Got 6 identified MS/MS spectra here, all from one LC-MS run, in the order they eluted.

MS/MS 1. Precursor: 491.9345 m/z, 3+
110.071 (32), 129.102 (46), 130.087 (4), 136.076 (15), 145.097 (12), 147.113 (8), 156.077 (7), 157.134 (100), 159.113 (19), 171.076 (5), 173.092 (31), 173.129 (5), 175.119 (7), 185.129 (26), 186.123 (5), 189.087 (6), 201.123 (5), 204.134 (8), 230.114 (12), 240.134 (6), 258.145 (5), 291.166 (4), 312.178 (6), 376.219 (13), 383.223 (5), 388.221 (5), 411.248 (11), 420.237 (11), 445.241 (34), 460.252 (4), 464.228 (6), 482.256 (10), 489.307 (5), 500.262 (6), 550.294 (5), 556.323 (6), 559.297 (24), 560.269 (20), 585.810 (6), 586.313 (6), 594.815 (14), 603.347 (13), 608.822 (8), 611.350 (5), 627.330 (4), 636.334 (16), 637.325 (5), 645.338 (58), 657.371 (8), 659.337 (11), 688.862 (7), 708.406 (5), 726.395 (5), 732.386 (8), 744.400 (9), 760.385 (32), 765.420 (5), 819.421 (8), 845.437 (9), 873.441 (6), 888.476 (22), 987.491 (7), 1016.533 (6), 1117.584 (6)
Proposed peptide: AITATQKTVDGPSGK - firm, 99%
Bond coverage: 13 of 14; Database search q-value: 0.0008; Protein: Glyceraldehyde-3-phosphate dehydrogenase (GAPDH, P04406); Protein's organism: Homo sapiens
What each peak is:
110.071 32 ?
129.102 46 y1-H2O
130.087 4 y1-NH3
136.076 15 ?
145.097 12 int(TA-CO)
147.113 8 y1
156.077 7 ?
157.134 100 a2
159.113 19 ?
171.076 5 ?
173.092 31 int(TA)
173.129 5 int(TV-CO)
175.119 7 ?
185.129 26 b2
186.123 5 y2-H2O
189.087 6 ?
201.123 5 int(TV)
204.134 8 y2
230.114 12 int(TQ)
240.134 6 ?
258.145 5 ?
291.166 4 y3
312.178 6 ?
376.219 13 ?
383.223 5 ?
388.221 5 y4
411.248 11 ?
420.237 11 ?
445.241 34 y5
460.252 4 ?
464.228 6 ?
482.256 10 ?
489.307 5 ?
500.262 6 y10-NH3^2
550.294 5 y11-H2O^2
556.323 6 ?
559.297 24 y11^2
560.269 20 y6
585.810 6 y12-H2O^2
586.313 6 b6
594.815 14 y12^2
603.347 13 ?
608.822 8 ?
611.350 5 ?
627.330 4 ?
636.334 16 y13-H2O^2
637.325 5 ?
645.338 58 y13^2
657.371 8 ?
659.337 11 y7
688.862 7 ?
708.406 5 ?
726.395 5 ?
732.386 8 ?
744.400 9 ?
760.385 32 y8
765.420 5 ?
819.421 8 ?
845.437 9 ?
873.441 6 ?
888.476 22 y9
987.491 7 ?
1016.533 6 y10
1117.584 6 y11

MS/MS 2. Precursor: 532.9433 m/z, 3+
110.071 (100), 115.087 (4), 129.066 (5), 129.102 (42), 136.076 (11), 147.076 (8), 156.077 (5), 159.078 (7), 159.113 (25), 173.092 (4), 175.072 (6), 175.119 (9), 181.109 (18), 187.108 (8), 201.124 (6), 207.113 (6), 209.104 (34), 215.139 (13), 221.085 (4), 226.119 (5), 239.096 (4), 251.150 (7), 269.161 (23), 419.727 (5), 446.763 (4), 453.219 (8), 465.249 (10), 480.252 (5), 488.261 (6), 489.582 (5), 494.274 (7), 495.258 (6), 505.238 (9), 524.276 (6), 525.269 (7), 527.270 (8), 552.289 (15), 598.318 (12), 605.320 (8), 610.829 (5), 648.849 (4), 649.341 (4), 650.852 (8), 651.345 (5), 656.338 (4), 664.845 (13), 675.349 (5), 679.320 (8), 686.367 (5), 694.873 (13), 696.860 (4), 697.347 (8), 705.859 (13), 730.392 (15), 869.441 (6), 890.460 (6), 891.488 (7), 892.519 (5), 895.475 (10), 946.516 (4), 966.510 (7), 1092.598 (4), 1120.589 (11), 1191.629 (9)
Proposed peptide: SVNTPTKTYGMGKGR - firm, 99%
Bond coverage: 7 of 14; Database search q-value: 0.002; Protein: UDP-glucose 6-dehydrogenase (UGDH, O60701); Protein's organism: Homo sapiens
What each peak is:
110.071 100 ?
115.087 4 ?
129.066 5 ?
129.102 42 ?
136.076 11 imm Y
147.076 8 ?
156.077 5 ?
159.078 7 ?
159.113 25 a2
173.092 4 ?
175.072 6 ?
175.119 9 y1
181.109 18 ?
187.108 8 b2
201.124 6 ?
207.113 6 ?
209.104 34 ?
215.139 13 ?
221.085 4 ?
226.119 5 ?
239.096 4 ?
251.150 7 ?
269.161 23 ?
419.727 5 ?
446.763 4 ?
453.219 8 ?
465.249 10 ?
480.252 5 ?
488.261 6 ?
489.582 5 ?
494.274 7 ?
495.258 6 ?
505.238 9 ?
524.276 6 ?
525.269 7 b10^2
527.270 8 precursor-NH3^3
552.289 15 ?
598.318 12 y11^2
605.320 8 y6
610.829 5 ?
648.849 4 y12^2
649.341 4 ?
650.852 8 ?
651.345 5 ?
656.338 4 ?
664.845 13 ?
675.349 5 ?
679.320 8 ?
686.367 5 ?
694.873 13 ?
696.860 4 y13-H2O^2
697.347 8 y13-NH3^2
705.859 13 y13^2
730.392 15 ?
869.441 6 y8
890.460 6 ?
891.488 7 ?
892.519 5 ?
895.475 10 ?
946.516 4 ?
966.510 7 ?
1092.598 4 ?
1120.589 11 ?
1191.629 9 ?

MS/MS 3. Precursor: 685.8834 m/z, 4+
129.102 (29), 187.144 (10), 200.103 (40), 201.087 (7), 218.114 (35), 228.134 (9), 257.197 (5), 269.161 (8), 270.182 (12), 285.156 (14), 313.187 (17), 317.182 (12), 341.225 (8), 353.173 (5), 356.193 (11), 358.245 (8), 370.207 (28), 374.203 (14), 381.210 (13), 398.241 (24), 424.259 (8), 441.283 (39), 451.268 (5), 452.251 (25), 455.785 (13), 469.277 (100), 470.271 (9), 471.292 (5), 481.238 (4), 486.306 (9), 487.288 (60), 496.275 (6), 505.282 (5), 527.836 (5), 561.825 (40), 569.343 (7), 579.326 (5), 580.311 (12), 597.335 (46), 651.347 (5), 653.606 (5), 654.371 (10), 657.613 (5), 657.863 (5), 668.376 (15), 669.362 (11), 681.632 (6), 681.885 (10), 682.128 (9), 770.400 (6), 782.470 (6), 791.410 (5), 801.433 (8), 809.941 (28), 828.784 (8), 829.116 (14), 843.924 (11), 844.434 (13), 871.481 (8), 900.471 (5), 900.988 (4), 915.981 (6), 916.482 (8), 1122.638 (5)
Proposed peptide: KKLEKEGKIFSNTDPDKKWKAHL - good, 90%
Bond coverage: 10 of 22; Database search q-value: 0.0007; Protein: Endoribonuclease LACTB2 (LACTB2, Q53H82); Protein's organism: Homo sapiens
What each peak is:
129.102 29 b2^2
187.144 10 ?
200.103 40 ?
201.087 7 ?
218.114 35 ?
228.134 9 ?
257.197 5 b2
269.161 8 y2
270.182 12 ?
285.156 14 ?
313.187 17 ?
317.182 12 ?
341.225 8 ?
353.173 5 ?
356.193 11 ?
358.245 8 ?
370.207 28 ?
374.203 14 ?
381.210 13 ?
398.241 24 b7-H2O^2
424.259 8 ?
441.283 39 ?
451.268 5 y4-NH3
452.251 25 ?
455.785 13 y7^2
469.277 100 int(PDKK)
470.271 9 ?
471.292 5 b8^2
481.238 4 ?
486.306 9 ?
487.288 60 ?
496.275 6 ?
505.282 5 ?
527.836 5 b9^2
561.825 40 y9^2
569.343 7 ?
579.326 5 ?
580.311 12 ?
597.335 46 ?
651.347 5 ?
653.606 5 ?
654.371 10 y5
657.613 5 ?
657.863 5 ?
668.376 15 ?
669.362 11 ?
681.632 6 precursor-NH3^4
681.885 10 precursor-NH3^4+i
682.128 9 ?
770.400 6 y13^2
782.470 6 y6
791.410 5 ?
801.433 8 b14-NH3^2
809.941 28 b14^2
828.784 8 y21^3
829.116 14 y21^3+i
843.924 11 y14^2
844.434 13 ?
871.481 8 y22^3
900.471 5 y15^2
900.988 4 ?
915.981 6 b16^2
916.482 8 b16^2+i
1122.638 5 y9

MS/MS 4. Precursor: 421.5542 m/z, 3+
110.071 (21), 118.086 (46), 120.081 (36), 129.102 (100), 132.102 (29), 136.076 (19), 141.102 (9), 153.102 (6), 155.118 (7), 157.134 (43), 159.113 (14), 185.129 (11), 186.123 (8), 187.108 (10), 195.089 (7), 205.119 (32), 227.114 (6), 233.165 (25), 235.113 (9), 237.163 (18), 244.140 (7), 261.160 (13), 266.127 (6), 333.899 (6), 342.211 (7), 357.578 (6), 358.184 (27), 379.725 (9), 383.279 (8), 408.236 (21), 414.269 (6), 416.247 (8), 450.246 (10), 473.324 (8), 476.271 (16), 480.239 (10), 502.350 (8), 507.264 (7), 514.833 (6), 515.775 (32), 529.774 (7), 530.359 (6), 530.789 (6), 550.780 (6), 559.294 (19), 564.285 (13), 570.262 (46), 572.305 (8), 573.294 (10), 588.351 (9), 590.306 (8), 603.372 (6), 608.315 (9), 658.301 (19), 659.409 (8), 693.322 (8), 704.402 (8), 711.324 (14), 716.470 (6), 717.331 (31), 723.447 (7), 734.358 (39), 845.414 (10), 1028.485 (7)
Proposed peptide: SRNPDFKGGVSV - firm, 99%
Bond coverage: 7 of 11; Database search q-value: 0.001; Protein: SEC23-interacting protein (SEC23IP, Q9Y6Y8); Protein's organism: Homo sapiens
What each peak is:
110.071 21 ?
118.086 46 y1
120.081 36 imm F
129.102 100 ?
132.102 29 ?
136.076 19 ?
141.102 9 ?
153.102 6 ?
155.118 7 ?
157.134 43 ?
159.113 14 ?
185.129 11 ?
186.123 8 ?
187.108 10 y2-H2O
195.089 7 ?
205.119 32 y2
227.114 6 b2-NH3
233.165 25 ?
235.113 9 ?
237.163 18 ?
244.140 7 b2
261.160 13 ?
266.127 6 ?
333.899 6 ?
342.211 7 int(KGGV)
357.578 6 ?
358.184 27 b3
379.725 9 ?
383.279 8 ?
408.236 21 ?
414.269 6 ?
416.247 8 ?
450.246 10 ?
473.324 8 ?
476.271 16 ?
480.239 10 b9^2
502.350 8 ?
507.264 7 ?
514.833 6 ?
515.775 32 ?
529.774 7 b10^2
530.359 6 ?
530.789 6 ?
550.780 6 ?
559.294 19 ?
564.285 13 b11-H2O^2
570.262 46 b5
572.305 8 ?
573.294 10 b11^2
588.351 9 ?
590.306 8 ?
603.372 6 ?
608.315 9 ?
658.301 19 ?
659.409 8 ?
693.322 8 ?
704.402 8 ?
711.324 14 ?
716.470 6 ?
717.331 31 b6
723.447 7 ?
734.358 39 ?
845.414 10 ?
1028.485 7 ?

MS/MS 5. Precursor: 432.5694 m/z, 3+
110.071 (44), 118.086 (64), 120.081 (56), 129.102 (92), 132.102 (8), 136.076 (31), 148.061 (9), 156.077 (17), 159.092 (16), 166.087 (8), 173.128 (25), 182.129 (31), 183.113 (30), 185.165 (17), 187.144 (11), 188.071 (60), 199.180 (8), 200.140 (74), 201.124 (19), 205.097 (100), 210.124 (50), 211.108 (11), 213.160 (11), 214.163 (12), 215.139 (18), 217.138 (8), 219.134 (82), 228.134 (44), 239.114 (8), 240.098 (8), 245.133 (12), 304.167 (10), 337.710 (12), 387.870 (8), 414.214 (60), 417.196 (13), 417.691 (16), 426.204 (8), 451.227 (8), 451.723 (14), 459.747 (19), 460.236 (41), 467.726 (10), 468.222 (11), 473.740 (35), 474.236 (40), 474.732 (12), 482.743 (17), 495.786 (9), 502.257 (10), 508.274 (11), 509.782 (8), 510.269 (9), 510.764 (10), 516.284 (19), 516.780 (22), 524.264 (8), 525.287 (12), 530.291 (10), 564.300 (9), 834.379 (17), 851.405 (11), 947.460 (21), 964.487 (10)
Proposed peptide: QQEHKAEIITV - good, 90%
Bond coverage: 4 of 10; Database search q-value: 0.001; Protein: Vacuolar protein-sorting-associated protein 25 (VPS25, Q9BRG1); Protein's organism: Homo sapiens
What each peak is:
110.071 44 imm H
118.086 64 y1
120.081 56 ?
129.102 92 ?
132.102 8 ?
136.076 31 ?
148.061 9 ?
156.077 17 ?
159.092 16 ?
166.087 8 ?
173.128 25 ?
182.129 31 ?
183.113 30 ?
185.165 17 ?
187.144 11 ?
188.071 60 ?
199.180 8 ?
200.140 74 ?
201.124 19 y2-H2O
205.097 100 ?
210.124 50 ?
211.108 11 ?
213.160 11 ?
214.163 12 ?
215.139 18 ?
217.138 8 ?
219.134 82 y2
228.134 44 ?
239.114 8 b2-H2O
240.098 8 b2-NH3
245.133 12 ?
304.167 10 ?
337.710 12 ?
387.870 8 ?
414.214 60 ?
417.196 13 b7-H2O^2
417.691 16 b7-NH3^2
426.204 8 b7^2
451.227 8 ?
451.723 14 ?
459.747 19 ?
460.236 41 ?
467.726 10 ?
468.222 11 ?
473.740 35 b8-H2O^2
474.236 40 b8-NH3^2
474.732 12 ?
482.743 17 b8^2
495.786 9 ?
502.257 10 ?
508.274 11 ?
509.782 8 ?
510.269 9 ?
510.764 10 ?
516.284 19 ?
516.780 22 ?
524.264 8 ?
525.287 12 ?
530.291 10 ?
564.300 9 ?
834.379 17 b7-NH3
851.405 11 b7
947.460 21 b8-NH3
964.487 10 b8

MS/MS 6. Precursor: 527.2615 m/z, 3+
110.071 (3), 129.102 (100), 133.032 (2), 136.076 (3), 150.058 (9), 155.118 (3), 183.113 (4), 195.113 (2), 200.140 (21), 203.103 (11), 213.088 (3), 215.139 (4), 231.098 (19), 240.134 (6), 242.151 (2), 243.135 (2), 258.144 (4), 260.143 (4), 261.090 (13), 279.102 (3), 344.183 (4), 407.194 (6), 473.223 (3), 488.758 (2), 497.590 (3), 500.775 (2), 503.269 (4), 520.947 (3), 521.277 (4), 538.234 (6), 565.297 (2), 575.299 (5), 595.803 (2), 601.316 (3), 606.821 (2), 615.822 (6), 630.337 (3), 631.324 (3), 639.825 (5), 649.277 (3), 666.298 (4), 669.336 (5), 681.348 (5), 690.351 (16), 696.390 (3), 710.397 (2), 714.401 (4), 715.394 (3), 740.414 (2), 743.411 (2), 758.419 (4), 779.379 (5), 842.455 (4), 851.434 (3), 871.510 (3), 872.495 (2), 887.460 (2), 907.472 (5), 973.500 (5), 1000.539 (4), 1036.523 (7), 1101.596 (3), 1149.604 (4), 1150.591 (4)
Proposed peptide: NQFVDHEKIYRM - good, 90%
Bond coverage: 5 of 11; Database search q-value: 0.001; Protein: Isopentenyl-diphosphate Delta-isomerase 1 (IDI1, Q13907); Protein's organism: Homo sapiens
What each peak is:
110.071 3 imm H
129.102 100 ?
133.032 2 ?
136.076 3 imm Y
150.058 9 y1
155.118 3 ?
183.113 4 ?
195.113 2 ?
200.140 21 ?
203.103 11 ?
213.088 3 ?
215.139 4 ?
231.098 19 ?
240.134 6 ?
242.151 2 ?
243.135 2 ?
258.144 4 ?
260.143 4 ?
261.090 13 ?
279.102 3 ?
344.183 4 ?
407.194 6 ?
473.223 3 ?
488.758 2 y7^2
497.590 3 ?
500.775 2 ?
503.269 4 ?
520.947 3 ?
521.277 4 ?
538.234 6 ?
565.297 2 ?
575.299 5 ?
595.803 2 y9^2
601.316 3 ?
606.821 2 ?
615.822 6 ?
630.337 3 ?
631.324 3 ?
639.825 5 ?
649.277 3 ?
666.298 4 ?
669.336 5 y10^2
681.348 5 ?
690.351 16 ?
696.390 3 ?
710.397 2 y5
714.401 4 ?
715.394 3 ?
740.414 2 ?
743.411 2 ?
758.419 4 ?
779.379 5 ?
842.455 4 ?
851.434 3 ?
871.510 3 ?
872.495 2 ?
887.460 2 ?
907.472 5 ?
973.500 5 ?
1000.539 4 ?
1036.523 7 ?
1101.596 3 ?
1149.604 4 ?
1150.591 4 ?

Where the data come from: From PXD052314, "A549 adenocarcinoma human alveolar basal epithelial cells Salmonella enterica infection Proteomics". Organisms in this study: Escherichia coli and Homo sapiens. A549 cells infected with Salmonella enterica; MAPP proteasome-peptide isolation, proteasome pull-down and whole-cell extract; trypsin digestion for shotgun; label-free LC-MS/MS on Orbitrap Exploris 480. Sample details: strain: A549; material: cells. Keep in mind that nobody digested this sample with a protease before measuring it. Acquisition: HCD on Orbitrap Exploris 480.